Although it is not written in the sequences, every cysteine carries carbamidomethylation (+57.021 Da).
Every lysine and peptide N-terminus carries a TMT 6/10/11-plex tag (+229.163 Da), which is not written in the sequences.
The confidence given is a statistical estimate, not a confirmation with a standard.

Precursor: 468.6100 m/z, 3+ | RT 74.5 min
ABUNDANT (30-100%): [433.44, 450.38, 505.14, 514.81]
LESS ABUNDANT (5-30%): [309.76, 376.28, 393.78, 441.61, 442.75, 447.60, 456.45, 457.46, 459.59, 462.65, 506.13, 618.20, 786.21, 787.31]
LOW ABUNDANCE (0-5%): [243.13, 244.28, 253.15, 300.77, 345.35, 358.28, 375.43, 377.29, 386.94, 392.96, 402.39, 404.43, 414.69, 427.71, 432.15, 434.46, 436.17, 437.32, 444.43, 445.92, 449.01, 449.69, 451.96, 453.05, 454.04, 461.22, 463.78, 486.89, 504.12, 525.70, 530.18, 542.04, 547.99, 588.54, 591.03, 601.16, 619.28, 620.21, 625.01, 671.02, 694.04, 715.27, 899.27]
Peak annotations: 253.15 is y2^2 | 309.76 is y3^2 | 376.28 is y1 | 377.29 is y1+i | 393.78 is b5^2 or y5-H2O^2 | 450.38 is b6^2 | 462.65 is prec-H2O^3 | 505.14 is y2 | 506.13 is y2+i | 514.81 is b7^2 | 618.20 is y3 | 619.28 is y3+i | 715.27 is b4 | 786.21 is b5
Possible identities:
1. EQLDALEK (toss-up)
2. ELENALEK (toss-up)
More than one peptide fits the precursor and some of the fragments.
Neutral mass: 1402.808 Da

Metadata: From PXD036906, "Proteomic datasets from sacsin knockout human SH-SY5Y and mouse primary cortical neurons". In terms of species, the sample is from Mus musculus. For digestion, trypsin was used. Fragmented by CID. MS2 resolution: low (0.5 m/z tolerance).